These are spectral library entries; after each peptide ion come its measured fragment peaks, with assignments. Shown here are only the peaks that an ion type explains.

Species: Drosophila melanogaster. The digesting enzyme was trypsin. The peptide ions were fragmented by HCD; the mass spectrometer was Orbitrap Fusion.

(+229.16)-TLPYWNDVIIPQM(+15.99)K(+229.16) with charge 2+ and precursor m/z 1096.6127
159.091 → 31 imm(W),
226.118 → 24 int(PQ),
230.170 → 410 whole tag,
233.128 → 38 int(PY-CO),
261.123 → 66 int(PY),
303.222 → 119 a1,
329.145 → 40 int(NDV),
331.217 → 538 b1,
376.275 → 119 y1,
416.156 → 51 int(WND),
416.306 → 153 a2,
426.290 → 83 b2-H2O,
442.228 → 28 int(NDVI),
444.301 → 515 b2,
447.201 → 45 int(PYW),
459.312 → 155 y2-CH4SO,
523.310 → 21 y2,
541.353 → 32 b3,
561.245 → 33 int(PYWN),
587.372 → 37 y3-CH4SO,
676.271 → 129 int(PYWND),
676.422 → 93 a4,
684.423 → 1000 y4-CH4SO,
704.417 → 161 b4,
748.421 → 220 y4,
775.339 → 83 int(PYWNDV),
797.507 → 156 y5-CH4SO,
861.505 → 32 y5,
862.502 → 106 a5,
890.496 → 51 b5,
910.591 → 58 y6-CH4SO,
1004.538 → 52 b6,
1009.658 → 24 y7-CH4SO,
1010.662 → 24 y7-CH4SO 13C,
1064.611 → 25 prec-CH4SO++,
1119.565 → 222 b7,
1218.633 → 134 b8,
1219.636 → 141 b8 13C,
1238.729 → 28 y9-CH4SO,
1303.723 → 21 a9,
1304.731 → 28 a9 13C,
1331.717 → 137 b9,
1444.798 → 61 b10,
1445.805 → 67 b10 13C
P(correct): 99%

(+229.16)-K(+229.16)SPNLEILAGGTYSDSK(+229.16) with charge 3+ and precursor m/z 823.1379
136.076 → 33 imm(Y),
230.171 → 180 whole tag,
243.134 → 13 int(LE),
294.218 → 12 b1++,
337.734 → 37 b2++,
376.276 → 76 y1,
443.282 → 189 b4++,
463.309 → 361 y2,
499.825 → 166 b5++,
555.833 → 20 b6-NH3++,
559.435 → 12 a1,
564.346 → 1000 b6++,
578.336 → 89 y3,
587.430 → 57 b1,
612.379 → 10 b7-NH3++,
620.889 → 370 b7++,
646.467 → 11 a2,
647.359 → 10 y4-H2O,
665.369 → 153 y4,
674.462 → 38 b2,
677.431 → 118 b8++,
677.933 → 123 b8++ 13C,
712.950 → 33 b9++,
713.452 → 38 b9++ 13C,
741.460 → 14 b10++,
741.962 → 17 b10++ 13C,
828.433 → 68 y5,
885.559 → 25 b4,
929.482 → 27 y6,
970.649 → 12 a5,
986.503 → 38 y7,
998.644 → 15 b5,
1025.514 → 11 y8-H2O,
1043.525 → 98 y8,
1099.692 → 12 a6,
1114.563 → 69 y9,
1127.688 → 52 b6,
1227.648 → 25 y10,
1240.773 → 14 b7
P(correct): 99%

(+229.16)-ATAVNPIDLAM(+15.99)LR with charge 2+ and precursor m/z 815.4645
175.119 → 208 y1,
230.170 → 1000 whole tag,
273.212 → 111 a1,
288.202 → 49 y2,
301.206 → 139 b1,
326.170 → 80 int(PID),
402.254 → 128 b2,
445.296 → 49 a3,
473.291 → 198 b3,
544.364 → 42 a4,
555.360 → 276 y5-CH4SO,
572.359 → 200 b4,
619.359 → 40 y5,
686.402 → 282 b5,
783.463 → 667 prec-CH4SO++,
880.524 → 117 y8-CH4SO,
994.569 → 90 y9-CH4SO,
1011.566 → 140 b8,
1093.632 → 56 y10-CH4SO,
1164.671 → 41 y11-CH4SO,
1265.719 → 60 y12-CH4SO
P(correct): 99%

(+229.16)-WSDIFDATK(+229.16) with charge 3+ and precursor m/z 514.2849
120.081 → 462 imm(F),
159.076 → 24 int(DA-CO),
187.071 → 12 int(DA),
230.170 → 132 whole tag,
235.107 → 25 int(FD-CO),
239.165 → 10 y2++,
263.102 → 81 int(FD),
265.678 → 11 y3-H2O++,
376.275 → 283 y1,
388.254 → 16 a1,
416.248 → 44 b1,
459.311 → 19 y2-H2O,
477.322 → 312 y2,
485.270 → 16 b2-H2O,
503.280 → 31 b2,
530.349 → 59 y3-H2O,
548.359 → 194 y3,
600.296 → 20 b3-H2O,
618.307 → 1000 b3,
645.375 → 66 y4-H2O,
663.386 → 179 y4,
703.396 → 46 a4,
731.391 → 345 b4,
792.443 → 24 y5-H2O,
810.454 → 25 y5,
850.462 → 11 a5,
878.459 → 28 b5,
993.485 → 83 b6
P(correct): 99%